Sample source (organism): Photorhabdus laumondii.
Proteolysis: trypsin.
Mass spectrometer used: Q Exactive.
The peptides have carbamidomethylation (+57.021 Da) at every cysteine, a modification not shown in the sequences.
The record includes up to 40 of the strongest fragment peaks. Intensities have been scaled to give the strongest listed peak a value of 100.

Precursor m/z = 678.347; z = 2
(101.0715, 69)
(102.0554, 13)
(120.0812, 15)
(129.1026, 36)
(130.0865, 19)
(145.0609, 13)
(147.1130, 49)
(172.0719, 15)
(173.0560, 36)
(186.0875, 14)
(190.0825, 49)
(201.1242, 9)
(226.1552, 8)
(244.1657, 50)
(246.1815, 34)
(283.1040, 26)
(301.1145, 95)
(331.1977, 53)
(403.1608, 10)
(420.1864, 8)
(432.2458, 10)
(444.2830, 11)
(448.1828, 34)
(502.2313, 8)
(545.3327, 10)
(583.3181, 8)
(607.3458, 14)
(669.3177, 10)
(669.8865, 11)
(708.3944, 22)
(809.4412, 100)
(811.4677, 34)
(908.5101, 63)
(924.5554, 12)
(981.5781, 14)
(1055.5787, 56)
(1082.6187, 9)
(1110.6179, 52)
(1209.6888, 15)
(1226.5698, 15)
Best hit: DGQFVTTYLSPK
Match confidence: 0.99
Chemical formula: C62H94N14O20
Backbone bonds with an ion: 10 of 11
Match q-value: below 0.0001
Protein's organism: Photorhabdus laumondii
Neutral mass: 1354.679 Da
Order taken from the database: D1-G2
Assignments:
101.0715 imm Q
120.0812 imm F
129.1026 y1-H2O
130.0865 y1-NH3
145.0609 a2
147.1130 y1
173.0560 b2
186.0875 int(GQ)
201.1242 int(VT)
226.1552 y2-H2O
244.1657 y2
283.1040 b3-H2O
301.1145 b3
331.1977 y3
420.1864 a4
444.2830 y4
448.1828 b4
583.3181 y10-H2O++
607.3458 y5
708.3944 y6
809.4412 y7
908.5101 y8
1055.5787 y9